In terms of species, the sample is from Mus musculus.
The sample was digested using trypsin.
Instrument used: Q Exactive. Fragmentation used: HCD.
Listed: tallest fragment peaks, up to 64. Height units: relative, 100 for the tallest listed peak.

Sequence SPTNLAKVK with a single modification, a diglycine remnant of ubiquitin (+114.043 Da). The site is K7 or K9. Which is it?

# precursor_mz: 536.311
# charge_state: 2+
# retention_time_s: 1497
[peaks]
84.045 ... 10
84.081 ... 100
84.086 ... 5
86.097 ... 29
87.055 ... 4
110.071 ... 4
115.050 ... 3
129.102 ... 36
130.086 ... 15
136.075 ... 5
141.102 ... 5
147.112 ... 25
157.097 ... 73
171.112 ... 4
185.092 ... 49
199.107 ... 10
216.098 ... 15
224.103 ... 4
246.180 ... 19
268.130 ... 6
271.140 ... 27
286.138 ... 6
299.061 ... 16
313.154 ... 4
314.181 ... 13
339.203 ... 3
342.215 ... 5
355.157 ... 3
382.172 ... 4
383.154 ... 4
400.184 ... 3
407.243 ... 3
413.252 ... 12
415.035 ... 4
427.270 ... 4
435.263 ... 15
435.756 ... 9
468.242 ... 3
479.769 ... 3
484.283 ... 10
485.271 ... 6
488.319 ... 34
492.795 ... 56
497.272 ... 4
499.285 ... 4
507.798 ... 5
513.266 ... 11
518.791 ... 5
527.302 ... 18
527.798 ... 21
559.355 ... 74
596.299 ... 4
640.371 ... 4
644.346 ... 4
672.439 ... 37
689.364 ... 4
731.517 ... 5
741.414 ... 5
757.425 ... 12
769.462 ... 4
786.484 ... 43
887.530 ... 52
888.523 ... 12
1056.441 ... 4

So it is K7: SPTNLAK(gg)VK. The modification must be on K7, not on K9, to fit y1 at 147.112 and y2 at 246.180.

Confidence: 0.99
Marked peaks:
84.08: immonium K-17
86.10: immonium L/I
87.06: immonium N
129.10: y1-18
130.09: y1-17
147.11: y1
157.10: a2
171.11: int(PT-28)
185.09: b2
199.11: int(PT)
216.10: int(TN)
246.18: y2
268.13: b3-18
286.14: b3
314.18: int(AK(gg))
342.22: int(K(gg)V)
382.17: b4-18
383.15: b4-17
400.18: b4
413.25: int(AK(gg)V)
435.26: y7-18^2+
435.76: y7-17^2+
484.28: y8-17^2+
485.27: a5
488.32: y3
492.80: y8^2+
497.27: int(PTNLA)
513.27: b5
527.30: precursor-18^2+
527.80: precursor-17^2+
559.36: y4
672.44: y5
769.46: y6-17
786.48: y6
887.53: y7